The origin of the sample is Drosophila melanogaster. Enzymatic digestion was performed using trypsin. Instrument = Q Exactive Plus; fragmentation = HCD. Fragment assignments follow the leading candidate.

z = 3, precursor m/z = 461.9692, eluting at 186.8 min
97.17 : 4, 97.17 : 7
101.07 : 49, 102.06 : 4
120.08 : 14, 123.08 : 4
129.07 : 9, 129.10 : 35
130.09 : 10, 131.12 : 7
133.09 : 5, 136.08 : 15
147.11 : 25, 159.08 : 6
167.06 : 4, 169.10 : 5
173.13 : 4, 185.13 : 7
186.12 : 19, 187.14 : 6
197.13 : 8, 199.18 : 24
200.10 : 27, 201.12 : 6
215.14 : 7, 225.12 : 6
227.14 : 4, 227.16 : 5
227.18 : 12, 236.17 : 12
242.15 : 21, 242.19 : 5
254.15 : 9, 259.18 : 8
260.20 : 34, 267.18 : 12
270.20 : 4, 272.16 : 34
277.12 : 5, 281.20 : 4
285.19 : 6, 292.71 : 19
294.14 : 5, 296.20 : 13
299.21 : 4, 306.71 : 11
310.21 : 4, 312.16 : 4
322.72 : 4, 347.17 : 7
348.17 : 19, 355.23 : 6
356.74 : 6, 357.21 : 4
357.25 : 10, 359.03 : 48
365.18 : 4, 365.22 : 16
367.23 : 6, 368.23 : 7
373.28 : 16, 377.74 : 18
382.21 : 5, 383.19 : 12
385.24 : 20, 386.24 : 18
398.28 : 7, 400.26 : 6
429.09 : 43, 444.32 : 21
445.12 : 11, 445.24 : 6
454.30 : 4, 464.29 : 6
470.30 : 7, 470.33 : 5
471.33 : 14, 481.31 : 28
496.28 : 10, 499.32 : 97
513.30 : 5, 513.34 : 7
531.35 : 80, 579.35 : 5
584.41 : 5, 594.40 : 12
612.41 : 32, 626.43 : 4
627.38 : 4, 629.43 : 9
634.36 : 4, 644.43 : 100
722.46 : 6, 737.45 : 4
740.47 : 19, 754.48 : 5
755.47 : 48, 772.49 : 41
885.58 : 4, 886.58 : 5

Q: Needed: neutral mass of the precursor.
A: Mass (neutral) 1382.886 Da, computed as (m/z − 1.00728) × 3.

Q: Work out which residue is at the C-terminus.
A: The residue is lysine (K).

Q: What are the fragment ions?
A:
147.11: y1 +K
260.20: y2 +L
373.28: y3 +L
187.14: y3²⁺
444.32: y4 +A
531.35: y5 +S
644.43: y6 +L
322.72: y6²⁺
772.49: y7 +Q
885.58: y8 +L
186.12: b2 +GK
285.19: b3 +V
386.24: b4 +T
499.32: b5 +I
612.41: b6 +L
306.71: b6²⁺
740.47: b7 +Q
129.10: y1-H2O
130.09: y1-NH3
242.19: y2-H2O
513.34: y5-H2O
626.43: y6-H2O
754.48: y7-H2O
755.47: y7-NH3
377.74: y7-H2O²⁺
169.10: b2-NH3
267.18: b3-H2O
368.23: b4-H2O
481.31: b5-H2O
594.40: b6-H2O
722.46: b7-H2O
471.33: a5
584.41: a6
159.08: SA internal
173.13: VT-CO internal
185.13: AL internal
197.13: TI-H2O internal
199.18: IL-CO internal
201.12: VT internal
215.14: TI internal
227.18: IL internal
242.15: LQ internal
254.15: LSA-H2O internal
272.16: LSA internal
355.23: ILQ internal
385.24: LSAL internal
101.07: immonium Q

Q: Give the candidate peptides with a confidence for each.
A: GKVTILQLSALLK (prob. 99%)

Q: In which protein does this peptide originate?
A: Protein purity of essence (poe, Q9VLT5), residues 2048 to 2060.

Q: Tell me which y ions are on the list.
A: y1, y2, y3, y4, y5, y6, y7 and y8.

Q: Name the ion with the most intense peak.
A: The peak at m/z 644.43 is y6: the last 6 residues (LSALLK), charge 1+.

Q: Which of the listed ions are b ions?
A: b2, b3, b4, b5, b6 and b7.